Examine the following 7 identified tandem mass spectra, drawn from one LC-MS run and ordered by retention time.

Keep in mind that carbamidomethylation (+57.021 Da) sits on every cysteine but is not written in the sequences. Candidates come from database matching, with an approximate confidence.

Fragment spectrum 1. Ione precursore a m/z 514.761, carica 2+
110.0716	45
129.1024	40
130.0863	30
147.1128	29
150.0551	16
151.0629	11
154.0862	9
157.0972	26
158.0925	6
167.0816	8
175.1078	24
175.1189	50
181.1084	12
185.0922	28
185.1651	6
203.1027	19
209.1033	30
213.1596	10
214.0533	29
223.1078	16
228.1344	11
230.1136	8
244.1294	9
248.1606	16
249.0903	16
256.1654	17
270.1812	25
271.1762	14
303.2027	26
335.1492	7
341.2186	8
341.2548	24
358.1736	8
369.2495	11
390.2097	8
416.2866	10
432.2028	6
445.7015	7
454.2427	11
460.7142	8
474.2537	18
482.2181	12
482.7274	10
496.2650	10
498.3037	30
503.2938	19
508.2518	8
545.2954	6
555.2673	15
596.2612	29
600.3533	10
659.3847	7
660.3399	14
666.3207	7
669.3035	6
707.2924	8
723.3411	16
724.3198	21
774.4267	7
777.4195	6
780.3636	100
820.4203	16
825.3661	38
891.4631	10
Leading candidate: HAFQAPETK, probability 0.99
Peaks accounted for:
110.0716	45 "imm H"
129.1024	40 "y1-H2O"
130.0863	30 "y1-NH3"
147.1128	29 "y1"
150.0551	16 "unknown"
151.0629	11 "unknown"
154.0862	9 "unknown"
157.0972	26 "unknown"
158.0925	6 "unknown"
167.0816	8 "unknown"
175.1078	24 "unknown"
175.1189	50 "unknown"
181.1084	12 "a2"
185.0922	28 "unknown"
185.1651	6 "unknown"
203.1027	19 "unknown"
209.1033	30 "b2"
213.1596	10 "unknown"
214.0533	29 "unknown"
223.1078	16 "unknown"
228.1344	11 "unknown"
230.1136	8 "unknown"
244.1294	9 "unknown"
248.1606	16 "y2"
249.0903	16 "unknown"
256.1654	17 "unknown"
270.1812	25 "unknown"
271.1762	14 "unknown"
303.2027	26 "unknown"
335.1492	7 "unknown"
341.2186	8 "unknown"
341.2548	24 "unknown"
358.1736	8 "unknown"
369.2495	11 "unknown"
390.2097	8 "unknown"
416.2866	10 "unknown"
432.2028	6 "unknown"
445.7015	7 "unknown"
454.2427	11 "unknown"
460.7142	8 "unknown"
474.2537	18 "y4"
482.2181	12 "unknown"
482.7274	10 "unknown"
496.2650	10 "unknown"
498.3037	30 "unknown"
503.2938	19 "unknown"
508.2518	8 "unknown"
545.2954	6 "y5"
555.2673	15 "b5"
596.2612	29 "unknown"
600.3533	10 "unknown"
659.3847	7 "unknown"
660.3399	14 "unknown"
666.3207	7 "unknown"
669.3035	6 "unknown"
707.2924	8 "unknown"
723.3411	16 "unknown"
724.3198	21 "unknown"
774.4267	7 "unknown"
777.4195	6 "unknown"
780.3636	100 "unknown"
820.4203	16 "y7"
825.3661	38 "unknown"
891.4631	10 "y8"
Probably co-isolated: TTTQNFCR/2 at m/z 514.24, with 175.1189 y1, 203.1027 b2, 335.1492 y2, 482.2181 y3, 596.2612 y4, 724.3198 y5, 825.3661 y6

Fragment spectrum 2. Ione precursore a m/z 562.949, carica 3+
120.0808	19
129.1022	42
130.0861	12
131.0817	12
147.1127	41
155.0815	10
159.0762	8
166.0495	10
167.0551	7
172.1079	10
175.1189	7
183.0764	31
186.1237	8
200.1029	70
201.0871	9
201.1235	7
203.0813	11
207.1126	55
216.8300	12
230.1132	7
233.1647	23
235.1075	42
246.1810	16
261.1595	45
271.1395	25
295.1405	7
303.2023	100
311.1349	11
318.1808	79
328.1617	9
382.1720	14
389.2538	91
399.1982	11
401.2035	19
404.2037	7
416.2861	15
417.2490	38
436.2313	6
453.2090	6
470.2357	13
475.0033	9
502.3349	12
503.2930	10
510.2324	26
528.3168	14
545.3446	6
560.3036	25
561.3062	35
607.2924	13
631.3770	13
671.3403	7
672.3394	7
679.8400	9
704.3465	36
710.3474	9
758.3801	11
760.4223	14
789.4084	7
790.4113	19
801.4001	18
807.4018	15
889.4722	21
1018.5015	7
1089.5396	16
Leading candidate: AQAQAQAEEEELK[+114.0429]K, probability 0.99
Peaks accounted for:
120.0808	19 "unknown"
129.1022	42 "y1-H2O"
130.0861	12 "y1-NH3"
131.0817	12 "unknown"
147.1127	41 "y1"
155.0815	10 "unknown"
159.0762	8 "unknown"
166.0495	10 "unknown"
167.0551	7 "unknown"
172.1079	10 "a2"
175.1189	7 "unknown"
183.0764	31 "b2-NH3"
186.1237	8 "unknown"
200.1029	70 "b2"
201.0871	9 "unknown"
201.1235	7 "unknown"
203.0813	11 "unknown"
207.1126	55 "unknown"
216.8300	12 "unknown"
230.1132	7 "unknown"
233.1647	23 "unknown"
235.1075	42 "unknown"
246.1810	16 "unknown"
261.1595	45 "unknown"
271.1395	25 "b3"
295.1405	7 "unknown"
303.2023	100 "unknown"
311.1349	11 "unknown"
318.1808	79 "unknown"
328.1617	9 "internal QAQ"
382.1720	14 "b4-NH3"
389.2538	91 "y2"
399.1982	11 "b4"
401.2035	19 "unknown"
404.2037	7 "unknown"
416.2861	15 "unknown"
417.2490	38 "unknown"
436.2313	6 "y6-H2O(2+)"
453.2090	6 "b5-NH3"
470.2357	13 "b5"
475.0033	9 "unknown"
502.3349	12 "y3"
503.2930	10 "unknown"
510.2324	26 "unknown"
528.3168	14 "unknown"
545.3446	6 "unknown"
560.3036	25 "unknown"
561.3062	35 "unknown"
607.2924	13 "unknown"
631.3770	13 "y4"
671.3403	7 "unknown"
672.3394	7 "unknown"
679.8400	9 "unknown"
704.3465	36 "unknown"
710.3474	9 "unknown"
758.3801	11 "unknown"
760.4223	14 "y5"
789.4084	7 "unknown"
790.4113	19 "unknown"
801.4001	18 "unknown"
807.4018	15 "unknown"
889.4722	21 "unknown"
1018.5015	7 "y7"
1089.5396	16 "y8"

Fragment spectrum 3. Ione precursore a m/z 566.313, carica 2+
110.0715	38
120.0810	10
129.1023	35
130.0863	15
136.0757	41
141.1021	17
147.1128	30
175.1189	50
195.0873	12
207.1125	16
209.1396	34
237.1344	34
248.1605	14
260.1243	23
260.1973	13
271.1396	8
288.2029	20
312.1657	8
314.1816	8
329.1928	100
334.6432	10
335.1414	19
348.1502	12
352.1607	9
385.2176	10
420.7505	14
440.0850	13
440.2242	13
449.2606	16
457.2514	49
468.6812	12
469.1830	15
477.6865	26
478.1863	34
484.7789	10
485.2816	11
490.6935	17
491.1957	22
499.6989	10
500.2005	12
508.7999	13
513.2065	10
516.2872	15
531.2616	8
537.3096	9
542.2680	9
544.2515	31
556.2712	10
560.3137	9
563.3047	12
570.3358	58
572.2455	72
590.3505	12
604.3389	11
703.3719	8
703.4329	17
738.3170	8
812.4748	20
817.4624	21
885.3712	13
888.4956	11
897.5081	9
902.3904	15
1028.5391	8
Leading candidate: YAGHLTIQTK, probability 0.99
Peaks accounted for:
110.0715	38 "imm H"
120.0810	10 "unknown"
129.1023	35 "y1-H2O"
130.0863	15 "y1-NH3"
136.0757	41 "imm Y"
141.1021	17 "unknown"
147.1128	30 "y1"
175.1189	50 "unknown"
195.0873	12 "unknown"
207.1125	16 "a2"
209.1396	34 "unknown"
237.1344	34 "unknown"
248.1605	14 "y2"
260.1243	23 "unknown"
260.1973	13 "unknown"
271.1396	8 "unknown"
288.2029	20 "unknown"
312.1657	8 "unknown"
314.1816	8 "unknown"
329.1928	100 "unknown"
334.6432	10 "unknown"
335.1414	19 "unknown"
348.1502	12 "unknown"
352.1607	9 "unknown"
385.2176	10 "unknown"
420.7505	14 "y7(2+)"
440.0850	13 "unknown"
440.2242	13 "unknown"
449.2606	16 "y8(2+)"
457.2514	49 "unknown"
468.6812	12 "unknown"
469.1830	15 "unknown"
477.6865	26 "unknown"
478.1863	34 "unknown"
484.7789	10 "y9(2+)"
485.2816	11 "y9(2+) M+1"
490.6935	17 "unknown"
491.1957	22 "unknown"
499.6989	10 "unknown"
500.2005	12 "unknown"
508.7999	13 "unknown"
513.2065	10 "unknown"
516.2872	15 "unknown"
531.2616	8 "unknown"
537.3096	9 "unknown"
542.2680	9 "b5"
544.2515	31 "unknown"
556.2712	10 "unknown"
560.3137	9 "unknown"
563.3047	12 "unknown"
570.3358	58 "unknown"
572.2455	72 "unknown"
590.3505	12 "y5"
604.3389	11 "unknown"
703.3719	8 "unknown"
703.4329	17 "y6"
738.3170	8 "unknown"
812.4748	20 "unknown"
817.4624	21 "unknown"
885.3712	13 "unknown"
888.4956	11 "unknown"
897.5081	9 "y8"
902.3904	15 "unknown"
1028.5391	8 "unknown"

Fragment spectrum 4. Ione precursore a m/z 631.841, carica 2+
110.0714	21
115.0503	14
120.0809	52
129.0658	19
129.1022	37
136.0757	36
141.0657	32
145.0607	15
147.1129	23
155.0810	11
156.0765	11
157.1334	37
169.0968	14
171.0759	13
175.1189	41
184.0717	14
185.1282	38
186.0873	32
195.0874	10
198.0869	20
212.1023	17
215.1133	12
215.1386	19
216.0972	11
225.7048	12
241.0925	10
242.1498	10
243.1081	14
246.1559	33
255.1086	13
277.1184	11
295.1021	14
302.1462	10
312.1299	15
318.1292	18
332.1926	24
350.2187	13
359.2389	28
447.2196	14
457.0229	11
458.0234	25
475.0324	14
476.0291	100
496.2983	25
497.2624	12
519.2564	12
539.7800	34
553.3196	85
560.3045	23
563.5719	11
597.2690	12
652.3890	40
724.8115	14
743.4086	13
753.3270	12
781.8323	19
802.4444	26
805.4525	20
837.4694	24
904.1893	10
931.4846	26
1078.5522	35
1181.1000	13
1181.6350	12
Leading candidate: LAFEK[+114.0429]LDGQK, probability 0.99
Peaks accounted for:
110.0714	21 "unknown"
115.0503	14 "unknown"
120.0809	52 "imm F"
129.0658	19 "unknown"
129.1022	37 "y1-H2O"
136.0757	36 "unknown"
141.0657	32 "unknown"
145.0607	15 "unknown"
147.1129	23 "y1"
155.0810	11 "unknown"
156.0765	11 "unknown"
157.1334	37 "a2"
169.0968	14 "unknown"
171.0759	13 "unknown"
175.1189	41 "unknown"
184.0717	14 "unknown"
185.1282	38 "b2"
186.0873	32 "unknown"
195.0874	10 "unknown"
198.0869	20 "unknown"
212.1023	17 "unknown"
215.1133	12 "unknown"
215.1386	19 "unknown"
216.0972	11 "unknown"
225.7048	12 "unknown"
241.0925	10 "unknown"
242.1498	10 "unknown"
243.1081	14 "unknown"
246.1559	33 "unknown"
255.1086	13 "unknown"
277.1184	11 "unknown"
295.1021	14 "unknown"
302.1462	10 "unknown"
312.1299	15 "unknown"
318.1292	18 "unknown"
332.1926	24 "unknown"
350.2187	13 "unknown"
359.2389	28 "unknown"
447.2196	14 "y4"
457.0229	11 "unknown"
458.0234	25 "unknown"
475.0324	14 "unknown"
476.0291	100 "unknown"
496.2983	25 "unknown"
497.2624	12 "unknown"
519.2564	12 "internal FEK[+114.0429]"
539.7800	34 "y8(2+)"
553.3196	85 "unknown"
560.3045	23 "y5"
563.5719	11 "unknown"
597.2690	12 "unknown"
652.3890	40 "unknown"
724.8115	14 "unknown"
743.4086	13 "unknown"
753.3270	12 "unknown"
781.8323	19 "unknown"
802.4444	26 "y6"
805.4525	20 "unknown"
837.4694	24 "unknown"
904.1893	10 "unknown"
931.4846	26 "b7"
1078.5522	35 "y8"
1181.1000	13 "unknown"
1181.6350	12 "unknown"

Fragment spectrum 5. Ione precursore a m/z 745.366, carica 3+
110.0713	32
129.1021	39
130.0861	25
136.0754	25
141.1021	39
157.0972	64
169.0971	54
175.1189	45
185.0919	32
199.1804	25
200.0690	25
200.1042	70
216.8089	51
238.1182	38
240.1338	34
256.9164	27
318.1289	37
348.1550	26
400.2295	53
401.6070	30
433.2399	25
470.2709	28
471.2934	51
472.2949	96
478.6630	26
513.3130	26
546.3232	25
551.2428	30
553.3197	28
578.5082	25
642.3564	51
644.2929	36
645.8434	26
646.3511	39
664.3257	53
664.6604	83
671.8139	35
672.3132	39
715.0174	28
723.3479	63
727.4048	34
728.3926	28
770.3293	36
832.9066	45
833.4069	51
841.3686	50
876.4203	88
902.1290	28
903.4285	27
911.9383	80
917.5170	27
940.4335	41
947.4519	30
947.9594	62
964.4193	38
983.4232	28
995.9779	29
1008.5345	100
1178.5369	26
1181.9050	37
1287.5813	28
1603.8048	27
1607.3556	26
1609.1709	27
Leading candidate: VGSPAASGGAGNHYPNHFLPQR, probability 0.90
Peaks accounted for:
110.0713	32 "imm H"
129.1021	39 "a2"
130.0861	25 "unknown"
136.0754	25 "imm Y"
141.1021	39 "unknown"
157.0972	64 "b2"
169.0971	54 "unknown"
175.1189	45 "y1"
185.0919	32 "unknown"
199.1804	25 "unknown"
200.0690	25 "unknown"
200.1042	70 "unknown"
216.8089	51 "unknown"
238.1182	38 "unknown"
240.1338	34 "internal PAA"
256.9164	27 "unknown"
318.1289	37 "unknown"
348.1550	26 "unknown"
400.2295	53 "y3"
401.6070	30 "unknown"
433.2399	25 "unknown"
470.2709	28 "unknown"
471.2934	51 "unknown"
472.2949	96 "unknown"
478.6630	26 "unknown"
513.3130	26 "y4"
546.3232	25 "unknown"
551.2428	30 "unknown"
553.3197	28 "unknown"
578.5082	25 "unknown"
642.3564	51 "unknown"
644.2929	36 "unknown"
645.8434	26 "unknown"
646.3511	39 "unknown"
664.3257	53 "y19(3+)"
664.6604	83 "y19(3+) M+1"
671.8139	35 "unknown"
672.3132	39 "unknown"
715.0174	28 "unknown"
723.3479	63 "unknown"
727.4048	34 "unknown"
728.3926	28 "unknown"
770.3293	36 "unknown"
832.9066	45 "y15(2+)"
833.4069	51 "y15(2+) M+1"
841.3686	50 "unknown"
876.4203	88 "y16(2+)"
902.1290	28 "unknown"
903.4285	27 "y17-NH3(2+)"
911.9383	80 "y17(2+)"
917.5170	27 "unknown"
940.4335	41 "unknown"
947.4519	30 "y18(2+)"
947.9594	62 "y18(2+) M+1"
964.4193	38 "unknown"
983.4232	28 "unknown"
995.9779	29 "y19(2+)"
1008.5345	100 "y8"
1178.5369	26 "unknown"
1181.9050	37 "unknown"
1287.5813	28 "unknown"
1603.8048	27 "unknown"
1607.3556	26 "unknown"
1609.1709	27 "unknown"

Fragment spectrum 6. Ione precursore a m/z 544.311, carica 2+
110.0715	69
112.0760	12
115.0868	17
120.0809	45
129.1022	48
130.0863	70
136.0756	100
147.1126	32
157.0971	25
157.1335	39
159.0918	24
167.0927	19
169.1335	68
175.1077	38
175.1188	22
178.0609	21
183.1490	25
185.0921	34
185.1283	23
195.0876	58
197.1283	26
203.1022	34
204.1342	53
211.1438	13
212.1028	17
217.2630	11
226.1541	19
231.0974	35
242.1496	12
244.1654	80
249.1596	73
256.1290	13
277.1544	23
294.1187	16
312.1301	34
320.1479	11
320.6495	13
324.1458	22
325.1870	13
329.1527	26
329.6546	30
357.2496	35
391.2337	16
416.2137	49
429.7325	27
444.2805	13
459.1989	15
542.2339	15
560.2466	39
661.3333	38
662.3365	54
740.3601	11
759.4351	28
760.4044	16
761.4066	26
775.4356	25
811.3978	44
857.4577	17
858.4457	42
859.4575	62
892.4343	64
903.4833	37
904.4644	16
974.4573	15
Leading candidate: LAGAAVDVFPK, probability 0.99
Peaks accounted for:
110.0715	69 "unknown"
112.0760	12 "unknown"
115.0868	17 "unknown"
120.0809	45 "imm F"
129.1022	48 "y1-H2O"
130.0863	70 "y1-NH3"
136.0756	100 "unknown"
147.1126	32 "y1"
157.0971	25 "unknown"
157.1335	39 "a2"
159.0918	24 "unknown"
167.0927	19 "unknown"
169.1335	68 "unknown"
175.1077	38 "unknown"
175.1188	22 "unknown"
178.0609	21 "unknown"
183.1490	25 "unknown"
185.0921	34 "unknown"
185.1283	23 "b2"
195.0876	58 "unknown"
197.1283	26 "unknown"
203.1022	34 "unknown"
204.1342	53 "unknown"
211.1438	13 "unknown"
212.1028	17 "unknown"
217.2630	11 "unknown"
226.1541	19 "y2-H2O"
231.0974	35 "unknown"
242.1496	12 "b3"
244.1654	80 "y2"
249.1596	73 "unknown"
256.1290	13 "unknown"
277.1544	23 "unknown"
294.1187	16 "unknown"
312.1301	34 "unknown"
320.1479	11 "unknown"
320.6495	13 "unknown"
324.1458	22 "unknown"
325.1870	13 "unknown"
329.1527	26 "unknown"
329.6546	30 "unknown"
357.2496	35 "unknown"
391.2337	16 "y3"
416.2137	49 "unknown"
429.7325	27 "unknown"
444.2805	13 "unknown"
459.1989	15 "unknown"
542.2339	15 "unknown"
560.2466	39 "unknown"
661.3333	38 "unknown"
662.3365	54 "unknown"
740.3601	11 "unknown"
759.4351	28 "unknown"
760.4044	16 "unknown"
761.4066	26 "unknown"
775.4356	25 "y7"
811.3978	44 "unknown"
857.4577	17 "unknown"
858.4457	42 "unknown"
859.4575	62 "unknown"
892.4343	64 "unknown"
903.4833	37 "unknown"
904.4644	16 "unknown"
974.4573	15 "unknown"

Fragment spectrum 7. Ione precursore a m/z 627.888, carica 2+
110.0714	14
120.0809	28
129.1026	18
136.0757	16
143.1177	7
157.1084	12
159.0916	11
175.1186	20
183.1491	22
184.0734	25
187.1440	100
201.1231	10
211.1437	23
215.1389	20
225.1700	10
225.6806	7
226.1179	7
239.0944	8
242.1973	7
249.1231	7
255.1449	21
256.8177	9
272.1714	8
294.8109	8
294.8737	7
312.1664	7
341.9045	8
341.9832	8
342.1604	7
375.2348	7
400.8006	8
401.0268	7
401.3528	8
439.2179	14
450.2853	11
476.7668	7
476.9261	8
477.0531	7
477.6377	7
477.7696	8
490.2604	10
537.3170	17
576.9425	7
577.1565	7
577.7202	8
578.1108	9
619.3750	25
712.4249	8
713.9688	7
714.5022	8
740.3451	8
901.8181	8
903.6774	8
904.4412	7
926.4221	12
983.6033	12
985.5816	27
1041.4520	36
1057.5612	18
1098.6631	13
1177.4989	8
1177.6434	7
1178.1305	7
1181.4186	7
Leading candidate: RIPLYLLNPR, probability 0.90
Peaks accounted for:
110.0714	14 "unknown"
120.0809	28 "unknown"
129.1026	18 "unknown"
136.0757	16 "imm Y"
143.1177	7 "unknown"
157.1084	12 "y1-H2O"
159.0916	11 "unknown"
175.1186	20 "y1"
183.1491	22 "unknown"
184.0734	25 "unknown"
187.1440	100 "unknown"
201.1231	10 "unknown"
211.1437	23 "unknown"
215.1389	20 "unknown"
225.1700	10 "unknown"
225.6806	7 "unknown"
226.1179	7 "unknown"
239.0944	8 "unknown"
242.1973	7 "a2"
249.1231	7 "unknown"
255.1449	21 "y2-NH3"
256.8177	9 "unknown"
272.1714	8 "y2"
294.8109	8 "unknown"
294.8737	7 "unknown"
312.1664	7 "unknown"
341.9045	8 "unknown"
341.9832	8 "unknown"
342.1604	7 "unknown"
375.2348	7 "unknown"
400.8006	8 "unknown"
401.0268	7 "unknown"
401.3528	8 "unknown"
439.2179	14 "unknown"
450.2853	11 "unknown"
476.7668	7 "unknown"
476.9261	8 "unknown"
477.0531	7 "unknown"
477.6377	7 "unknown"
477.7696	8 "unknown"
490.2604	10 "unknown"
537.3170	17 "unknown"
576.9425	7 "unknown"
577.1565	7 "unknown"
577.7202	8 "unknown"
578.1108	9 "unknown"
619.3750	25 "p-NH3(2+)"
712.4249	8 "unknown"
713.9688	7 "unknown"
714.5022	8 "unknown"
740.3451	8 "unknown"
901.8181	8 "unknown"
903.6774	8 "unknown"
904.4412	7 "unknown"
926.4221	12 "unknown"
983.6033	12 "b8"
985.5816	27 "y8"
1041.4520	36 "unknown"
1057.5612	18 "unknown"
1098.6631	13 "y9"
1177.4989	8 "unknown"
1177.6434	7 "unknown"
1178.1305	7 "unknown"
1181.4186	7 "unknown"

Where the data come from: In terms of species, the sample is from Phaffia rhodozyma. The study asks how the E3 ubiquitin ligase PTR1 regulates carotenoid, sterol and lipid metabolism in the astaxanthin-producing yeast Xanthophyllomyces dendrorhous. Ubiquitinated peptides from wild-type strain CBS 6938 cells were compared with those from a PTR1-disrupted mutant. The sample: strain: CBS 6938; material: cells; time: 12 h culture; extract: K-ε-GG ubiquitin remnant peptide enrichment. Digestion of the proteins employed trypsin. Measured on Q Exactive HF-X (HCD).